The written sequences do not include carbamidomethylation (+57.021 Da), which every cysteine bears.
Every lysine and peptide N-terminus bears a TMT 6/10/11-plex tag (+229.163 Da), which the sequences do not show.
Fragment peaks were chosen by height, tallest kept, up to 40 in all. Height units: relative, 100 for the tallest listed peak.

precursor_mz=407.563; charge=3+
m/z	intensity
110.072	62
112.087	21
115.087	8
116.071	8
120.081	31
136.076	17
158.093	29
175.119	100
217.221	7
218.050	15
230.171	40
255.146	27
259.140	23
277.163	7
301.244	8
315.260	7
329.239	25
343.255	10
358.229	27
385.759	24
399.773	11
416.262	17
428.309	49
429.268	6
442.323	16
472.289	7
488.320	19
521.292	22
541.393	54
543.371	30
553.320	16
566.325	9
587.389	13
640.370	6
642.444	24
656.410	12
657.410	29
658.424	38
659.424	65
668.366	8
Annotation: 175.12 y1, 416.26 y3, 553.32 y4, 277.16 y4++, 358.23 b1, 521.29 b2, 668.37 b3, 158.09 y1-NH3, 640.37 a3, 110.07 imm H, 112.09 imm R-NH3, 120.08 imm F, 136.08 imm Y, 230.17 intact tag
Likeliest peptide: QYFHQLR - very high
Mods: only the fixed ones
Formula: C54[13C]4H86N15[15N]O13
Share of listed intensity explained: 43%
Bond coverage: 5 of 6
From protein: Leucine-rich PPR motif-containing protein, mitochondrial (Lrpprc, Q5SGE0)
Location: 605-611
Species: Rattus norvegicus
Precursor neutral mass: 1219.667 Da
Order not fixed by the main ion series: Q5-L6

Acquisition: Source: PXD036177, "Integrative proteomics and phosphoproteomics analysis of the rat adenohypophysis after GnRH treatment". The sample under study is from Rattus norvegicus. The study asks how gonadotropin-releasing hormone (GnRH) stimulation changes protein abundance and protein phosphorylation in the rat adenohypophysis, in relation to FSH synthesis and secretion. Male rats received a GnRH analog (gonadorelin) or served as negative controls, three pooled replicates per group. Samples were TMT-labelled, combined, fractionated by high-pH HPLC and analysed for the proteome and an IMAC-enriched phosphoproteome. Recorded for this sample: material: adenohypophysis; multiplexed conditions: negative control and GnRH (gonadorelin) treated. Protein cleavage by trypsin. These are HCD spectra acquired on Q Exactive HF.